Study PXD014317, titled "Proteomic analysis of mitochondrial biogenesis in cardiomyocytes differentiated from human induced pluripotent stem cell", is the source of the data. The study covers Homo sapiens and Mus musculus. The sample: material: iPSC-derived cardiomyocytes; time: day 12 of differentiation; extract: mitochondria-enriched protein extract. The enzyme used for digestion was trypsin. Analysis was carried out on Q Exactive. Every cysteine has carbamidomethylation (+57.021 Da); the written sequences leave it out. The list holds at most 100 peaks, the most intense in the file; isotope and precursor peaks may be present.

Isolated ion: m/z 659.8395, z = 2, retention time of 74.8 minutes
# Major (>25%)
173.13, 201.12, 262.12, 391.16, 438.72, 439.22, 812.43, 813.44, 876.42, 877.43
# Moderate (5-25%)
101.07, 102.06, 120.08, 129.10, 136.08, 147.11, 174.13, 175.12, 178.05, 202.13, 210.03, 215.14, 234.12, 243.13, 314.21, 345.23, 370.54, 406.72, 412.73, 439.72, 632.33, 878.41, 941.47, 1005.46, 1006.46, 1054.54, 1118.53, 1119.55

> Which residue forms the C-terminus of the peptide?
Arginine, symbol R.

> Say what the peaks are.
102.06 (imm E), 173.13 (a2), 174.13 (a2 isotope), 175.12 (y1), 201.12 (b2), 202.13 (b2 isotope), 215.14 (int IE-CO), 243.13 (int IE), 314.21 (b3), 345.23 (y3), 406.72 (y8-CH4SO++), 438.72 (y8++), 439.22 (y8++ isotope), 439.72 (y8++ 2nd isotope), 632.33 (y6), 812.43 (y8-CH4SO), 813.44 (y8-CH4SO isotope), 876.42 (y8), 877.43 (y8 isotope), 941.47 (y9-CH4SO), 1005.46 (y9), 1006.46 (y9 isotope), 1118.53 (y10)

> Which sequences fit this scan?
* TVIEPM(+15.99)ASEGLR | very strong

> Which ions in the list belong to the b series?
b2 and b3.

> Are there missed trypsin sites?
Zero.

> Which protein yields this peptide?
Plasma membrane calcium-transporting ATPase 1 (ATP2B1, P20020, Homo sapiens), residues 635 to 646 (other genes whose proteins hold it: 1).

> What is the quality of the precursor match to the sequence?
Calc. m/z 659.8372, error +3.5 ppm.